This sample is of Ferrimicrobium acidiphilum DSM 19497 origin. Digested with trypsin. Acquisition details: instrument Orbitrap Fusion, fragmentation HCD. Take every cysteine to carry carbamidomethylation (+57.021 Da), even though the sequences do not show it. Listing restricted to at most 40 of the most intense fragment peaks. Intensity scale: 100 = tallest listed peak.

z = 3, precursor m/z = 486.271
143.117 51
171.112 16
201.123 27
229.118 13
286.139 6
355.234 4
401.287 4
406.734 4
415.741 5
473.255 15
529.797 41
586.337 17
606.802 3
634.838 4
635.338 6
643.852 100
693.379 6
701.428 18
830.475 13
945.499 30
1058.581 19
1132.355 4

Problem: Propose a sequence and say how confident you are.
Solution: AVDILDEGKDLLR [near certain, 99%]

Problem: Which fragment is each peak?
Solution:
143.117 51 a2
171.112 16 b2
201.123 27 DI-CO internal
229.118 13 DI internal
286.139 6 b3
355.234 4 ?
401.287 4 y3
406.734 4 y7-H2O++
415.741 5 y7++
473.255 15 y8++
529.797 41 y9++
586.337 17 y10++
606.802 3 ?
634.838 4 y11-H2O++
635.338 6 y11-NH3++
643.852 100 y11++
693.379 6 y12++
701.428 18 y6
830.475 13 y7
945.499 30 y8
1058.581 19 y9
1132.355 4 ?

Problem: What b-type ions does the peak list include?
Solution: b2 and b3.